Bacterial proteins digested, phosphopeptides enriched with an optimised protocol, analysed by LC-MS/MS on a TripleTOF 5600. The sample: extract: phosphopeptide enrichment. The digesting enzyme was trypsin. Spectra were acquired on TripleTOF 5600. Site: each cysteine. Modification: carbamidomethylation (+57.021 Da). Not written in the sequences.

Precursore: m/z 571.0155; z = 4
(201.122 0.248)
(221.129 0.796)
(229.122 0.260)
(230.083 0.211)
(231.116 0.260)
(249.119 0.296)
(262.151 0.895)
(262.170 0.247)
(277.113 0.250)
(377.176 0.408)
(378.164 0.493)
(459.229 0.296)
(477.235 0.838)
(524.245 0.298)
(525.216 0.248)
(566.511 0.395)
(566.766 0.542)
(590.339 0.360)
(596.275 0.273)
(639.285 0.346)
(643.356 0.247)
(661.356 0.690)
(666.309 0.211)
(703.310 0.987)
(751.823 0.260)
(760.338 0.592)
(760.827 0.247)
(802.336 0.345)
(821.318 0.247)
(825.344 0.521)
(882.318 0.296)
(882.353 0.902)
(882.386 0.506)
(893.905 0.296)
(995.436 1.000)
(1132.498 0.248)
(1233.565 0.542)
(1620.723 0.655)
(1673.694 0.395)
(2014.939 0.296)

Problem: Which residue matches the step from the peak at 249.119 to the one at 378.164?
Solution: Gap 129.045: glutamate (E), residue mass 129.043.

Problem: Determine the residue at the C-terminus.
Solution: R, that is, arginine.

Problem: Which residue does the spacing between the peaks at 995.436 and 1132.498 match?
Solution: Observed 137.062, residue mass 137.059, matched to histidine (H).

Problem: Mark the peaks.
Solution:
- y2+ +SR, 262.151
- y3+ +D, 377.176
- y4+ +F, 524.245
- y5+ +D, 639.285
- y7+ +GE, 825.344
- y8+ +G, 882.353
- y9+ +L, 995.436
- y10+ +H, 1132.498
- y11+ +T, 1233.565
- y13++ +GD, 703.310
- y14++ +N, 760.338
- b2+ +TF, 249.119
- b3+ +E, 378.164
- b4+ +V, 477.235
- b6+ +LA, 661.356
- y14-NH3++, 751.823
- y15-NH3++, 802.336
- y16-H2O+, 1673.694
- y17-H2O++, 893.905
- y19-H2O+, 2014.939
- b2-H2O+, 231.116
- b4-H2O+, 459.229
- b6-H2O+, 643.356
- a2+, 221.129
- p-H2O++++, 566.511
- p-NH3++++, 566.766

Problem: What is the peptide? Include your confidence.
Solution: TFEVLATNGDTHLGGEDFDSR (confidence 0.99)

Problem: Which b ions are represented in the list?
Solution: b2, b3, b4 and b6.

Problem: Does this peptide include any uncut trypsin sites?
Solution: It has none.